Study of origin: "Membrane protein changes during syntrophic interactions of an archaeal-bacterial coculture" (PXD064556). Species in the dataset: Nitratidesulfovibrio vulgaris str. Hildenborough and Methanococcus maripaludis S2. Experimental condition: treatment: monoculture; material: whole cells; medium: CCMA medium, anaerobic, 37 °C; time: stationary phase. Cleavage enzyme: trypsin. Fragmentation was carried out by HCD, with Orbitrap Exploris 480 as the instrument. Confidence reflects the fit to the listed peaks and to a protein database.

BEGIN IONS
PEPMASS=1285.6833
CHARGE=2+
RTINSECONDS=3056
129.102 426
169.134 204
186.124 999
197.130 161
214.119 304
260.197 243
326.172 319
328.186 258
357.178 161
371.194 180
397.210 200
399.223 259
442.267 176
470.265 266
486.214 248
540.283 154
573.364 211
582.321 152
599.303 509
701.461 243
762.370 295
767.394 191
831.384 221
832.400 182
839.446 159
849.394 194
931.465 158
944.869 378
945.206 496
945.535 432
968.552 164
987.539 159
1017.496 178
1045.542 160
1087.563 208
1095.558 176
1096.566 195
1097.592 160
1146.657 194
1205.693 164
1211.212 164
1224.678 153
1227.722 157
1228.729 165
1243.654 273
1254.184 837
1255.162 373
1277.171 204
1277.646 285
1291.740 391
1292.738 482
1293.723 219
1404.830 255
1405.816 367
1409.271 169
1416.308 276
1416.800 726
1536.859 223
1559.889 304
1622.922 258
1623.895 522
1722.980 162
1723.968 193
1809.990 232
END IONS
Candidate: LDVAAEYSVSMLSTAM(+15.99)ALKEALIK
Confidence in the match: good, 90%
PTMs: oxidation on M16; Molecular formula: C113H192N26O37S2; Calculated mass: 2569.3383 Da; Precursor error: +5.3 ppm; Intensity explained: 29%; Bond coverage: 11 of 23; Protein: Methyl-coenzyme M reductase subunit beta (mcrB, Q6LWZ9); Protein positions: 121-144; Organism: Methanococcus maripaludis; Precursor neutral mass: 2569.352 Da; Residues whose order the peaks leave open: L1-V3, V9-M11, S13-L18, E20-L22, I23-K24
Matched peaks: 129.10 -> y1-H2O, 260.20 -> y2, 328.19 -> b3, 357.18 -> int(DVAA), 371.19 -> int(VAAE), 399.22 -> b4, 442.27 -> a5, 470.27 -> b5, 573.36 -> y5, 599.30 -> b6, 701.46 -> y6, 762.37 -> b7, 831.38 -> b8-H2O, 849.39 -> b8, 1017.50 -> b10-H2O, 1277.17 -> precursor-NH3(2+), 1291.74 -> y12, 1292.74 -> y12 13C, 1404.83 -> y13